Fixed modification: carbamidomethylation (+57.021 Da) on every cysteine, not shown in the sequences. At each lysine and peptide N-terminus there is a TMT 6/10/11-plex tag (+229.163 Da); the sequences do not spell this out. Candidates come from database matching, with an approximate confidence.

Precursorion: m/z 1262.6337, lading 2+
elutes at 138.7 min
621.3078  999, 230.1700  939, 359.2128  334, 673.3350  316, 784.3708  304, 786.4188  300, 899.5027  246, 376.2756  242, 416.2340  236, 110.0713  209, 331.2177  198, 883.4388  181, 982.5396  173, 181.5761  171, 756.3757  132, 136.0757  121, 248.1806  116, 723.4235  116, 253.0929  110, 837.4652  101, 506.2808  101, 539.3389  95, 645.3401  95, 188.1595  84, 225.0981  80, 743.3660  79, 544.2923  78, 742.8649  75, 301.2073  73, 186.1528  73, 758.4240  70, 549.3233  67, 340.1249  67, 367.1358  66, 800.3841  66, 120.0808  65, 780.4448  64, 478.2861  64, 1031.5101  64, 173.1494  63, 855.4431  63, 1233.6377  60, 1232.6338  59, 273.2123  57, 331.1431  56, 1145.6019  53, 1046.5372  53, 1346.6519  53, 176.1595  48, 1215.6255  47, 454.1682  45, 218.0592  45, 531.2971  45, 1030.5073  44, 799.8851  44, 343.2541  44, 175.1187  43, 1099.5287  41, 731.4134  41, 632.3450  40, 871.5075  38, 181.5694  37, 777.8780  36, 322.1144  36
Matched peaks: 376.2756 [y1]; 539.3389 [y2]; 723.4235 [y4]; 780.4448 [y5]; 837.4652 [y6]; 359.2128 [b1]; 506.2808 [b2]; 621.3078 [b3]; 784.3708 [b4]; 883.4388 [b5]; 1030.5073 [b6]; 1099.5287 [b7-H2O]; 331.2177 [a1]; 478.2861 [a2]; 756.3757 [a4]; 855.4431 [a5]; 120.0808 [imm. F]; 136.0757 [imm. Y]; 230.1700 [intact tag]
Ranked matches: {"EFDYVFSIDVNEGGPSYK": "very strong"}
PTMs: only the fixed ones; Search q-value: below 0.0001

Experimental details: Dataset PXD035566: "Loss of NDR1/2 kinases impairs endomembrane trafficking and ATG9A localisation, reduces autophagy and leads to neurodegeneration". The analysed material came from Mus musculus. Conditions of this sample: strain: C57BL/6J background; material: hippocampus; time: postnatal day 20; extract: total proteome (phospho-enrichment flow-through), high-pH reversed-phase fraction; tmt mix: 5 control and 5 Ndr1/2 double knockout hippocampi; fraction: high-pH fraction 4. Cleaved with trypsin. The fragmentation method was HCD, and the measurements were made on Orbitrap Eclipse.